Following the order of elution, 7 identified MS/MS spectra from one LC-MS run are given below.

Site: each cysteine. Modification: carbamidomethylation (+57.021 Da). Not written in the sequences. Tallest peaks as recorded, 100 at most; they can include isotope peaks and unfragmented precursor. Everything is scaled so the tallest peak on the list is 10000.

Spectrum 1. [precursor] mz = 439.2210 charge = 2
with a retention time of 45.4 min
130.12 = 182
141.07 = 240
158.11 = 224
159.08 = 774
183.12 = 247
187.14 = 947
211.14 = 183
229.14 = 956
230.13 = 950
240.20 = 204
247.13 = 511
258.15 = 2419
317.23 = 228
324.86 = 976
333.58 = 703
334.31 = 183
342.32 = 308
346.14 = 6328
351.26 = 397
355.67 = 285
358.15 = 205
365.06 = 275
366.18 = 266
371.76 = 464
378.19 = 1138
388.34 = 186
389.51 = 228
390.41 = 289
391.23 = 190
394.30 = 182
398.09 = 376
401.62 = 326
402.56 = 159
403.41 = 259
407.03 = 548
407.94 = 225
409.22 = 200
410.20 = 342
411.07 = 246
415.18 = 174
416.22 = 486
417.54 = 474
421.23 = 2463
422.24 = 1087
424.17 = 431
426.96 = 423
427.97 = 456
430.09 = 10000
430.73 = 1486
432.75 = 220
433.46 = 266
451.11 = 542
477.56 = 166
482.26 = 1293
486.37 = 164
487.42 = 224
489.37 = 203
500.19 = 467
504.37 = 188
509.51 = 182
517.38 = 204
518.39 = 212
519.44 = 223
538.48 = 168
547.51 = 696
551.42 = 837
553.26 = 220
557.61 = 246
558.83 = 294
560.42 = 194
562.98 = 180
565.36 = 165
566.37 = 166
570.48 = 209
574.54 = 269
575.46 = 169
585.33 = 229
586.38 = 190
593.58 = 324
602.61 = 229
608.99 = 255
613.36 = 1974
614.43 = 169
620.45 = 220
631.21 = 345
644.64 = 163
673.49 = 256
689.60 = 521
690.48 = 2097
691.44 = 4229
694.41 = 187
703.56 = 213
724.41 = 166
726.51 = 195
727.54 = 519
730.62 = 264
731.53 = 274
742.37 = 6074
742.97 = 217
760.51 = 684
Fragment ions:
y2 +EV 247.13
y3 +M 378.19
b2 +EK 258.15
b4 +EI 500.19
b6 +ME 760.51
y2-H2O 229.14
b2-H2O 240.20
b4-H2O 482.26
b5-H2O 613.36
b6-H2O 742.37
p-H2O++ 430.09
b5-H2O isotope 614.43
Interpretation: EKEIMEV
Estimated probability: 0.85
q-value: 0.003; Protein: Ribosome-recycling factor (frr, P81101); Neutral mass: 876.427 Da; Order not fixed by the main ion series: E1-K2, E3-I4

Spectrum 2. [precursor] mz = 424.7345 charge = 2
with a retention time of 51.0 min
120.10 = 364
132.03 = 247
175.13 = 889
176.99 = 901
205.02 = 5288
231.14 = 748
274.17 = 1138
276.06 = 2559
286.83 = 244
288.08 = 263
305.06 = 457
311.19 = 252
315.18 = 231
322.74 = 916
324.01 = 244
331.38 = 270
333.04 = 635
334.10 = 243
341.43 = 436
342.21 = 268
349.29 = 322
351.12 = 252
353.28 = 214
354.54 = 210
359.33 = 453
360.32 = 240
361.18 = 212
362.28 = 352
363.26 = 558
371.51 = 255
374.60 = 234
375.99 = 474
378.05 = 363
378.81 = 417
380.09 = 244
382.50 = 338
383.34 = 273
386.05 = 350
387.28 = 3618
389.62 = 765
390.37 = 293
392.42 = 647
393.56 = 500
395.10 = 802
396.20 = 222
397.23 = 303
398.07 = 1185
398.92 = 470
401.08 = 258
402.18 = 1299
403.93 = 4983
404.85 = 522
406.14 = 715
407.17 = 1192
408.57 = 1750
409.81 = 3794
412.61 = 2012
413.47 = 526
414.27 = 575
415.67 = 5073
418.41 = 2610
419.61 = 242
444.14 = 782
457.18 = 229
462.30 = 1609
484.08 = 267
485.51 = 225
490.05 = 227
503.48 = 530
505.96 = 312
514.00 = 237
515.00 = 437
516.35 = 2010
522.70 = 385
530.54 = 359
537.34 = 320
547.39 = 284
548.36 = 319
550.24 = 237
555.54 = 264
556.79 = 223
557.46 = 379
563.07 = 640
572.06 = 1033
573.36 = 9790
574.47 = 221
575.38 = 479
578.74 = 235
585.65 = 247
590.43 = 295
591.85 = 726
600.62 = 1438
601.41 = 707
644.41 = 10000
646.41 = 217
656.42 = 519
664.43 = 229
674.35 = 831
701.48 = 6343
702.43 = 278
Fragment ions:
y1 +R 175.13
y2 +V 274.17
y3 +L 387.28
y4 +E 516.35
y5 +G 573.36
y6 +A 644.41
y6++ 322.74
y7 +G 701.48
b2 +FG 205.02
b3 +A 276.06
b5 +GE 462.30
b6 +L 575.38
b7 +V 674.35
b4-H2O 315.18
a2 176.99
p-H2O++ 415.67
y5 isotope 574.47
y7 isotope 702.43
Interpretation: FGAGELVR
Estimated probability: 0.99
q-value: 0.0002; Protein: Uncharacterized UDP-glucosyltransferase YdhE (ydhE, O05496); Neutral mass: 847.454 Da; Order not fixed by the main ion series: none

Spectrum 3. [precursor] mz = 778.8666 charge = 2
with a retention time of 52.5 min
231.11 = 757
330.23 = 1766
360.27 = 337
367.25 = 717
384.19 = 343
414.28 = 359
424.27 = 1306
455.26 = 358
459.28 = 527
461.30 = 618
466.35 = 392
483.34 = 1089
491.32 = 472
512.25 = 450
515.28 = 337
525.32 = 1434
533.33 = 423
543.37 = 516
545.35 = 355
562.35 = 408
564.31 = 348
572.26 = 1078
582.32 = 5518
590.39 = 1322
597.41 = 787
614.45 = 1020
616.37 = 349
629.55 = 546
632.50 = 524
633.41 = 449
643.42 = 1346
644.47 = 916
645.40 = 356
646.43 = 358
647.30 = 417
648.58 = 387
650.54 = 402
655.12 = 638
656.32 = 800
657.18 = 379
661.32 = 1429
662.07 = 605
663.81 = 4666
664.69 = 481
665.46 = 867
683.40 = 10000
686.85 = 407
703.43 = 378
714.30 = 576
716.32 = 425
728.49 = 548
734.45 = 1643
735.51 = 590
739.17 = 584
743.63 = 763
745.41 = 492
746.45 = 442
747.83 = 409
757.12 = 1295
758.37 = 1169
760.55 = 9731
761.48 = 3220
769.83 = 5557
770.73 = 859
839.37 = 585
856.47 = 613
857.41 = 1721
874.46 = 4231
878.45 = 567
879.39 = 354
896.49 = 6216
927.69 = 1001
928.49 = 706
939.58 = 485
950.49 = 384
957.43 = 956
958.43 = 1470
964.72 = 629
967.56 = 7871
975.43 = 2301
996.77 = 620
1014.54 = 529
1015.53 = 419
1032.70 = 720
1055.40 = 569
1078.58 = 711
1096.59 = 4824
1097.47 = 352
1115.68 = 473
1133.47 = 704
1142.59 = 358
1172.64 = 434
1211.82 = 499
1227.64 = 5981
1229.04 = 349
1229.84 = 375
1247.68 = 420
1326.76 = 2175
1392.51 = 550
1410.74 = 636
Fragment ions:
y3 +GYK 367.25
y4 +G 424.27
y5 +T 525.32
y6 +G 582.32
y7 +T 683.40
y9 +NV 896.49
y10 +A 967.56
y11 +E 1096.59
y12 +M 1227.64
y12++ 614.45
y13 +V 1326.76
y13++ 663.81
b2 +TE 231.11
b3 +V 330.23
b4 +M 461.30
b5 +E 590.39
b6 +A 661.32
b8 +NV 874.46
b9 +T 975.43
b11 +GT 1133.47
b13 +GG 1247.68
b14 +Y 1410.74
y6-H2O 564.31
y7-H2O 665.46
y9-H2O 878.45
y10-NH3 950.49
y11-H2O 1078.58
b5-H2O 572.26
b6-H2O 643.42
b7-NH3 758.37
b8-H2O 856.47
b8-NH3 857.41
b9-H2O 957.43
b9-NH3 958.43
b10-H2O 1014.54
b12-H2O 1172.64
a5 562.35
p-H2O++ 769.83
y11 isotope 1097.47
Interpretation: TEVMEANVTGTGGYK
Estimated probability: 0.99
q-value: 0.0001; Protein: Peptide chain release factor 1 (prfA, P45872); Neutral mass: 1555.719 Da; Order not fixed by the main ion series: T1-E2, N7-V8

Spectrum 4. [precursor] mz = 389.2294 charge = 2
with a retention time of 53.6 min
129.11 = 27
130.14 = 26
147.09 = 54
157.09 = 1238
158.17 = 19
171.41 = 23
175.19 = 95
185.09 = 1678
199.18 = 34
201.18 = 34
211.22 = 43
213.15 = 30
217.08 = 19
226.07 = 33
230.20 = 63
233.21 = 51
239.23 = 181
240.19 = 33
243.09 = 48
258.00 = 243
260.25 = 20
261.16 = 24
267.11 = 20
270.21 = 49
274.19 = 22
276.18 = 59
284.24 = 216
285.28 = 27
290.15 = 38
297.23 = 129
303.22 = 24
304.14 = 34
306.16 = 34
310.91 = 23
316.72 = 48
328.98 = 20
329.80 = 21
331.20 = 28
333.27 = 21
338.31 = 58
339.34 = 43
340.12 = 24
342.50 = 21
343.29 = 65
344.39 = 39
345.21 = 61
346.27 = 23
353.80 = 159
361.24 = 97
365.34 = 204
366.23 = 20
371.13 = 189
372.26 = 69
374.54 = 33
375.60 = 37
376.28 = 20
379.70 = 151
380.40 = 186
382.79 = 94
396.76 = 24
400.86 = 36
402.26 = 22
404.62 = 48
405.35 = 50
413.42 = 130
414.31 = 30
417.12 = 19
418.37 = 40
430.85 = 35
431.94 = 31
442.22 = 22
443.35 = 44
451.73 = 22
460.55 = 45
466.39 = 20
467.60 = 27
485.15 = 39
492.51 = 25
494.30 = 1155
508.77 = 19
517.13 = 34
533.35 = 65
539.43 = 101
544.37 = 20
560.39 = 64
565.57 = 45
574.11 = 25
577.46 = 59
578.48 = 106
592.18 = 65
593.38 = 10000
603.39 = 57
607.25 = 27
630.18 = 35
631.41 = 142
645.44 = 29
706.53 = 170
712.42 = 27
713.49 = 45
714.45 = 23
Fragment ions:
y3 +FAK 365.34
y4 +E 494.30
y5 +V 593.38
b2 +AL 185.09
b3 +V 284.24
a2 157.09
y3 isotope 366.23
Interpretation: ALVEFAK
Estimated probability: 0.99
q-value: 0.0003; Protein: Uncharacterized N-acetyltransferase YlbP (ylbP, O34468); Neutral mass: 776.444 Da; Order not fixed by the main ion series: A1-L2, F5-K7

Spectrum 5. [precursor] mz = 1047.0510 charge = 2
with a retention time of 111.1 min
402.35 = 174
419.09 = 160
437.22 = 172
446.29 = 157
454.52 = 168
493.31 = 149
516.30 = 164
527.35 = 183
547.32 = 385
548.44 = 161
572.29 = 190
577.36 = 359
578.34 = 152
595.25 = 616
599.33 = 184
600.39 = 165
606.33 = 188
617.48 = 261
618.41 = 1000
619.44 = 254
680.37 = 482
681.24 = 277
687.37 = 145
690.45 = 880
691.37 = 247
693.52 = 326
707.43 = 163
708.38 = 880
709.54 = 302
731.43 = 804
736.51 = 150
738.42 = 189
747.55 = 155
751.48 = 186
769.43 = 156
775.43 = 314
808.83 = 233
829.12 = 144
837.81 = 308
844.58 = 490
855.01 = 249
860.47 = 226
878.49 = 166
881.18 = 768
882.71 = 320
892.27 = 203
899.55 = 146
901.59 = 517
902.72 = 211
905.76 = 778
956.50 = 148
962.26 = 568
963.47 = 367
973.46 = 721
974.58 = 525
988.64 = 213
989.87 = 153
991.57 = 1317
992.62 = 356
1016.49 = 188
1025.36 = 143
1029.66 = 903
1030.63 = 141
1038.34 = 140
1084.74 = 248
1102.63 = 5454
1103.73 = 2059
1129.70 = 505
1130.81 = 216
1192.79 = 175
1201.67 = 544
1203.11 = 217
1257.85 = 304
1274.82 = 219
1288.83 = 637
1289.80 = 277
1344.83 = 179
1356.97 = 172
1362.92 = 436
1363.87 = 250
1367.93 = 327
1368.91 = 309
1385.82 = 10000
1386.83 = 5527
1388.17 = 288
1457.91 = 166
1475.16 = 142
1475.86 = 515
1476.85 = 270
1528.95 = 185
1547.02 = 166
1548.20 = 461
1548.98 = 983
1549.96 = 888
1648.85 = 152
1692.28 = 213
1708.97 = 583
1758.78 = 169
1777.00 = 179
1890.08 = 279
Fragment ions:
y4 446.29
y5 +T 547.32
y6 +A 618.41
y7 +I 731.43
y8 +I 844.58
y9 +G 901.59
y10 +S 988.64
y12 +GG 1102.63
y13 +V 1201.67
y14 +S 1288.83
y15 +P 1385.82
y15++ 693.52
y16 +Y 1548.98
y17 +C 1708.97
y17++ 855.01
y18++ +T 905.76
y19++ +I 962.26
b6 708.38
b9 +PSV 991.57
b15 1475.86
b19 1890.08
y12-H2O 1084.74
y15-H2O 1367.93
b6-H2O 690.45
b9-H2O 973.46
a6 680.37
y5 isotope 548.44
y6 isotope 619.44
b6 isotope 709.54
y9 isotope 902.72
b9-H2O isotope 974.58
b9 isotope 992.62
y12 isotope 1103.73
y14 isotope 1289.80
y15-H2O isotope 1368.91
y15 isotope 1386.83
b15 isotope 1476.85
y16 isotope 1549.96
Interpretation: IGITCYPSVGGSGIIATELGK
Estimated probability: 0.99
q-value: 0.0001; Protein: N-acetyl-alpha-D-glucosaminyl L-malate synthase (bshA, P42982); Neutral mass: 2092.087 Da; Order not fixed by the main ion series: I1-G2, E18-L19, G20-K21

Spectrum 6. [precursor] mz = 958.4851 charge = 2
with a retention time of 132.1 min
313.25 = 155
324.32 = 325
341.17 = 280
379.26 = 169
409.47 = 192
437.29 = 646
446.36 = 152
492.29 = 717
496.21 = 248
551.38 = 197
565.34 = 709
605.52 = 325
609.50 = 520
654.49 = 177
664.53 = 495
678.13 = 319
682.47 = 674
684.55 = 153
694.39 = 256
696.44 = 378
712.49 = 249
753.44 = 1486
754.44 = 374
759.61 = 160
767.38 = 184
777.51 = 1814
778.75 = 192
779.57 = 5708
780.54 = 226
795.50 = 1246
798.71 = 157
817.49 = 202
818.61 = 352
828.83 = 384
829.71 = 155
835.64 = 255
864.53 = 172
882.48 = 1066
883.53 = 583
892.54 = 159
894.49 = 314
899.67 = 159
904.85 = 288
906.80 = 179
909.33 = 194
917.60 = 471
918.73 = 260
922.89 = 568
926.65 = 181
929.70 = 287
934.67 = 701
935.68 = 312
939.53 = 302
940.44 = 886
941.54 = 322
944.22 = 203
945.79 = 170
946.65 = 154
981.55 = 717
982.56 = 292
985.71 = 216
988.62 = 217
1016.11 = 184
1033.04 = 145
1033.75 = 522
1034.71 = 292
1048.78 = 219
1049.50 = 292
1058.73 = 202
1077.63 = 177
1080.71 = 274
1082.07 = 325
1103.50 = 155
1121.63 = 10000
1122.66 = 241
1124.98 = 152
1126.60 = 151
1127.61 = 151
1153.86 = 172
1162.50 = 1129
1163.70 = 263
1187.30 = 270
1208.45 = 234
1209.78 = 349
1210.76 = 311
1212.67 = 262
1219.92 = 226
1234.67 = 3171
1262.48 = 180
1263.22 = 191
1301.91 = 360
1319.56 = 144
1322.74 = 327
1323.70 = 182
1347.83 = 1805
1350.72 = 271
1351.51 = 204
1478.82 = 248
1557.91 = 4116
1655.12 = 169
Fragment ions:
y9 1121.63
y10 +L 1234.67
y11 +L 1347.83
y13 +PI 1557.91
y13++ 779.57
b7 682.47
b8 +L 795.50
b4-H2O 341.17
b7-H2O 664.53
b8-H2O 777.51
y9 isotope 1122.66
Interpretation: GDSVPILLPEDEELFDK
Estimated probability: 0.99
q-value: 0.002; Protein: Putative ATP-dependent helicase YeeB (yeeB, O34469); Neutral mass: 1914.956 Da; Order not fixed by the main ion series: G1-V4, P5-I6, P9-K17

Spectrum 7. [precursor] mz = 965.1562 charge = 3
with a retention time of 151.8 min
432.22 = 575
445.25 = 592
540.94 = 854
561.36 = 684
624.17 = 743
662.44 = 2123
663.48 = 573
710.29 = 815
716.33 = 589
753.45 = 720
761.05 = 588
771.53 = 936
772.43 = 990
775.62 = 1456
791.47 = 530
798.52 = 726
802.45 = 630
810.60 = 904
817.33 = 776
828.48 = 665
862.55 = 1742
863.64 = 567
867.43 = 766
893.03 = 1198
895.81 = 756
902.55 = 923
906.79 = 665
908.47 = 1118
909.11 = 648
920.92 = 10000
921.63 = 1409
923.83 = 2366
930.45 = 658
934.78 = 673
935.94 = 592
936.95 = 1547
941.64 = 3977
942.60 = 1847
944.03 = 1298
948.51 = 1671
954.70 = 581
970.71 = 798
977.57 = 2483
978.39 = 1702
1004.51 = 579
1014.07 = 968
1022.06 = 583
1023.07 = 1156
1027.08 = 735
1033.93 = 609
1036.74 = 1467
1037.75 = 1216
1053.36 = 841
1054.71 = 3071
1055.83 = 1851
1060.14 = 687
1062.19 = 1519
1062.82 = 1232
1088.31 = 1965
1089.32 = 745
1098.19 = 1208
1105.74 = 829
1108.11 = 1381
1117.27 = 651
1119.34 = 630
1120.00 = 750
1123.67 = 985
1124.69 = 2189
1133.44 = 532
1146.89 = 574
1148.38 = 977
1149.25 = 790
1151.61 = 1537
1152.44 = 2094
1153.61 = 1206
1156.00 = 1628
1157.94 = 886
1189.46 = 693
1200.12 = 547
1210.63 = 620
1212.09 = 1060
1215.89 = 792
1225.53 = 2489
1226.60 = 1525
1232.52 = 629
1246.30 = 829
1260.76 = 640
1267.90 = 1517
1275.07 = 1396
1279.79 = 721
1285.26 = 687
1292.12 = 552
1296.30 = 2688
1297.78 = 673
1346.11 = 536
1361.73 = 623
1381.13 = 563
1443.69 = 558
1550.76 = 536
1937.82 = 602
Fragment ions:
y4 561.36
y5 +T 662.44
y6 +I 775.62
y7 +S 862.55
y8 +D 977.57
y9 +F 1124.69
y12 +FGD 1443.69
y16++ 920.92
y19++ +GII 1062.19
y22++ +LDA 1212.09
b8 771.53
b9 +G 828.48
b10 +I 941.64
b11 +I 1054.71
b21++ 1060.14
y19-H2O++ 1053.36
b8-H2O 753.45
b9-H2O 810.60
b11-H2O 1036.74
y5 isotope 663.48
y7 isotope 863.64
b10 isotope 942.60
y8 isotope 978.39
b11-H2O isotope 1037.75
b11 isotope 1055.83
Interpretation: GTVTLLDAGIIPVEAFGDFDSITEQER
Estimated probability: 0.99
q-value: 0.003; Protein: Thiamine pyrophosphokinase (thiN, O34664); Neutral mass: 2892.447 Da; Order not fixed by the main ion series: G1-L5, L6-A8, P12-A15, F16-D18, E24-R27

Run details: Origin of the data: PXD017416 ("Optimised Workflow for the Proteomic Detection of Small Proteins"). Species of origin: Bacillus subtilis subsp. subtilis str. 168. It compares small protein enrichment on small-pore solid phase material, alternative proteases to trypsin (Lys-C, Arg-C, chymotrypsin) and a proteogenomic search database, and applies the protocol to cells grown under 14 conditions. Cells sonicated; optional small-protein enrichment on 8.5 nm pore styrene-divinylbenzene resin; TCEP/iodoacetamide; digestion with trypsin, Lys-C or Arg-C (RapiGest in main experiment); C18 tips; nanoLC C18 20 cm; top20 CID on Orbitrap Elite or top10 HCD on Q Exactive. Protease used: trypsin. Precursor fragmentation: CID. Low-resolution MS/MS; allow 0.5 m/z on fragment masses.